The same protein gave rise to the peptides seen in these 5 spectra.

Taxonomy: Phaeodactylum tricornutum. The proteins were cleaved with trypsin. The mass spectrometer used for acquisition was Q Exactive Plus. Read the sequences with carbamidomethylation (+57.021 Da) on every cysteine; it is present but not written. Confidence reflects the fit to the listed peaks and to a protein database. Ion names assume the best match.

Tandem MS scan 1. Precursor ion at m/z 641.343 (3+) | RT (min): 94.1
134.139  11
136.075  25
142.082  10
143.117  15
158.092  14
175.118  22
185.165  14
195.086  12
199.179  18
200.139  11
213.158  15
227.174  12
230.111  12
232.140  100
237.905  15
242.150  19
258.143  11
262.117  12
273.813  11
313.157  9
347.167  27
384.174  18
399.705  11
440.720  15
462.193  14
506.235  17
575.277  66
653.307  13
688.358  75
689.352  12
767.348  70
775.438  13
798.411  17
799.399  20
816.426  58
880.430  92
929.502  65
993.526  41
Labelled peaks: {"y1-NH3": 158.09, "y1": 175.12, "b2": 195.09, "internal LL-CO": 199.18, "internal LL": 227.17, "y2": 232.14, "internal LQ": 242.15, "internal FN": 262.12, "y3": 347.17, "b7^2+": 384.17, "y7-H2O^2+": 399.71, "b8^2+": 440.72, "y4": 462.19, "b5": 506.24, "y5": 575.28, "b6": 653.31, "y6": 688.36, "b7": 767.35, "y7-H2O": 798.41, "y7-NH3": 799.40, "y7": 816.43, "b8": 880.43, "y8": 929.50, "b9": 993.53}
Assignment: GHPDVFNLLLQILDDGR
ID confidence: very high, 99%

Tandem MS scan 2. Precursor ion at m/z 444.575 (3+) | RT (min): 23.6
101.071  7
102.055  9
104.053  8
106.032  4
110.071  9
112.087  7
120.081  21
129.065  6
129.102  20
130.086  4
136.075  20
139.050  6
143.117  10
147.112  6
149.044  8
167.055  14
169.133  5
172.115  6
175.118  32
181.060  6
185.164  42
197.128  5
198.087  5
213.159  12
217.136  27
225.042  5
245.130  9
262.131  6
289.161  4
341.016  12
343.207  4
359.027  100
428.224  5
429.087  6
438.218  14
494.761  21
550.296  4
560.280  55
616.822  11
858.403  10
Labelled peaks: {"imm Q": 101.07, "imm E": 102.06, "imm M": 104.05, "imm R-NH3": 112.09, "y1": 175.12, "a2": 185.16, "b2": 213.16, "y7^2+": 438.22, "y8^2+": 494.76, "y9^2+": 560.28, "y10^2+": 616.82, "y7-NH3": 858.40}
Assignment: VIMLSQEEARR
ID confidence: very high, 99%

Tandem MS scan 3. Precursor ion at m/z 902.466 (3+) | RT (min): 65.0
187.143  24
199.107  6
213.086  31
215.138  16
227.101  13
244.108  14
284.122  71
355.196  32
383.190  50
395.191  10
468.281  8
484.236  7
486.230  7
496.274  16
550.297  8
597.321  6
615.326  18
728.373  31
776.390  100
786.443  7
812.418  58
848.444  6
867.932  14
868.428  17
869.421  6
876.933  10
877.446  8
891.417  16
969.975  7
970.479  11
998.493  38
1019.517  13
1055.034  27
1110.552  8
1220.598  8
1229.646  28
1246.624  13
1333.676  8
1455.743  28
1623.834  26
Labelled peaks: {"a2": 187.14, "internal TP": 199.11, "internal PD": 213.09, "b2": 215.14, "internal EP": 227.10, "internal GW": 244.11, "internal PDA": 284.12, "internal PDAV": 383.19, "internal EPAP": 395.19, "internal EPIK": 468.28, "internal IGWE": 486.23, "internal PDAVI": 496.27, "y4": 550.30, "b6": 597.32, "y10^2+": 615.33, "y12^2+": 728.37, "y6": 776.39, "y14^2+": 812.42, "y15-H2O^2+": 867.93, "y15-NH3^2+": 868.43, "y15^2+": 876.93, "y7": 891.42, "y16^2+": 969.98, "y16^2+ isotope": 970.48, "y17^2+": 998.49, "y8": 1019.52, "y18^2+": 1055.03, "y10": 1229.65, "y12": 1455.74, "y14": 1623.83}
Assignment: ITPDAVIGWEPAPEPIKDPEVFER
ID confidence: very high, 99%

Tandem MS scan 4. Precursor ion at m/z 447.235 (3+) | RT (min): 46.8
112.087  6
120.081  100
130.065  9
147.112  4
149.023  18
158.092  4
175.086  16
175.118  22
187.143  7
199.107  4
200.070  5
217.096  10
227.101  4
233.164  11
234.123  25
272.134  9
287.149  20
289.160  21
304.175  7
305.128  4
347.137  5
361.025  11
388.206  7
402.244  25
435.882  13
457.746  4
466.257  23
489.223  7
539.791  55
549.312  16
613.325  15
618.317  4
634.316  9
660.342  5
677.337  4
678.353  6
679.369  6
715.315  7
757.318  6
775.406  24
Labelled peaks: {"imm R-NH3": 112.09, "imm F": 120.08, "y1-NH3": 158.09, "y1": 175.12, "internal PE-CO": 199.11, "internal PE": 227.10, "a2": 234.12, "y2-NH3": 272.13, "y2": 289.16, "internal FR": 304.18, "y6^2+": 388.21, "y3": 402.24, "y7-NH3^2+": 457.75, "y7^2+": 466.26, "y8^2+": 539.79, "y4": 549.31, "y9^2+": 613.33, "y5-H2O": 660.34, "y5": 678.35, "y6": 775.41}
Assignment: NFFRPEFLNR
ID confidence: very high, 99%

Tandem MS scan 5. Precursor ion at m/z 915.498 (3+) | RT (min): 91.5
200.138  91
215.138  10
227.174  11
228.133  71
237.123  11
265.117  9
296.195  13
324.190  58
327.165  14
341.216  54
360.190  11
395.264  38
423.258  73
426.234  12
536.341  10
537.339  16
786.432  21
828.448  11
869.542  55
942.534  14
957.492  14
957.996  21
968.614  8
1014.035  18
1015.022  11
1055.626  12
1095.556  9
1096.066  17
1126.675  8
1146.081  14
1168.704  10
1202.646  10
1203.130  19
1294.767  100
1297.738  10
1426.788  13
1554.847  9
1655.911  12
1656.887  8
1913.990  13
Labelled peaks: {"a2": 200.14, "internal LT": 215.14, "internal LI": 227.17, "b2": 228.13, "internal TY-CO": 237.12, "internal TY": 265.12, "b3-NH3": 324.19, "b3": 341.22, "b5-H2O": 537.34, "y7": 786.43, "y14^2+": 828.45, "y8": 942.53, "y16^2+": 957.49, "y16^2+ isotope": 958.00, "y17^2+": 1014.04, "y9": 1055.63, "y18^2+": 1095.56, "y18^2+ isotope": 1096.07, "y19^2+": 1146.08, "y10": 1168.70, "y20^2+": 1202.65, "y11": 1297.74, "y12": 1426.79, "y13": 1554.85, "y14": 1655.91, "y16": 1913.99}
Assignment: NLILTYIEETQEEILRPLTQAEK
ID confidence: very high, 99%

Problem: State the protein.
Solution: ATP-dependent clp protease ATP-binding subunit (clpC, A0A6B9XNB8).

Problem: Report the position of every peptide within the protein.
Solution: VIMLSQEEARR (12-22), NLILTYIEETQEEILRPLTQAEK (136-158), GHPDVFNLLLQILDDGR (637-653), ITPDAVIGWEPAPEPIKDPEVFER (699-722), NFFRPEFLNR (733-742).

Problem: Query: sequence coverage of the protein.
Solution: Coverage: 85 of 926 residues, 9%.